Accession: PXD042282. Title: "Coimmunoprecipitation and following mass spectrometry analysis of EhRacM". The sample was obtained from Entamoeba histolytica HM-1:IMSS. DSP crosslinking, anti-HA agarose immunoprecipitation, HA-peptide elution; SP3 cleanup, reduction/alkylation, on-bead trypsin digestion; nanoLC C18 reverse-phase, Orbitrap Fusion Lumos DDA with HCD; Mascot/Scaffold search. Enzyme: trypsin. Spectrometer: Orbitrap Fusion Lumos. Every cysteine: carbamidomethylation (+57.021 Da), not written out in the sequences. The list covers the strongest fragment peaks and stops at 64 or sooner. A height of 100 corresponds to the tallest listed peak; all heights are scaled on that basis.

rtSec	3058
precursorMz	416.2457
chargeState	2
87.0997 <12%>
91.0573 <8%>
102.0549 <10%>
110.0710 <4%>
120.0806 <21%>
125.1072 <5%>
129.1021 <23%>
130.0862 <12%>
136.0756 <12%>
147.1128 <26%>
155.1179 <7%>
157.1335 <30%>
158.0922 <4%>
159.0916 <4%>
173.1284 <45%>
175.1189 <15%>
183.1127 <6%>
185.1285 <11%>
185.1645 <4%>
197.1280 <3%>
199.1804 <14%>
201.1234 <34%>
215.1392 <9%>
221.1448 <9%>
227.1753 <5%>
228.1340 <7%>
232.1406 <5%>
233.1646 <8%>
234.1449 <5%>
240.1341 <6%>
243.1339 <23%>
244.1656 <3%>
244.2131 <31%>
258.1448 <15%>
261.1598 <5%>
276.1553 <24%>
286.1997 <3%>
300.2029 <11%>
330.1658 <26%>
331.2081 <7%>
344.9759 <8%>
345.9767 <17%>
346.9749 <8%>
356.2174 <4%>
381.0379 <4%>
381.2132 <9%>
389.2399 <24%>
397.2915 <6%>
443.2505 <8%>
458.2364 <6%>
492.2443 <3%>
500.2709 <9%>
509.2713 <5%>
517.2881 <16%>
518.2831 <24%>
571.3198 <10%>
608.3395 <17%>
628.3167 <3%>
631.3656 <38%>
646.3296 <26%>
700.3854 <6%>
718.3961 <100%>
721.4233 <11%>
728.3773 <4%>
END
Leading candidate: ITDLIEK (90%)
PTMs: none; Theoretical neutral mass: 830.4749 Da; Backbone bonds with an ion: 6 of 6
What each peak is: y1+ at 147.1128 | y2+ at 276.1553 | y3+ at 389.2399 | y6+ at 718.3961 | b2+ at 215.1392 | b3+ at 330.1658 | b4+ at 443.2505 | y1-H2O+ at 129.1021 | y1-NH3+ at 130.0862 | y2-H2O+ at 258.1448 | y6-H2O+ at 700.3854 | b2-H2O+ at 197.1280 | internal LIE at 356.2174 | imm(E) at 102.0549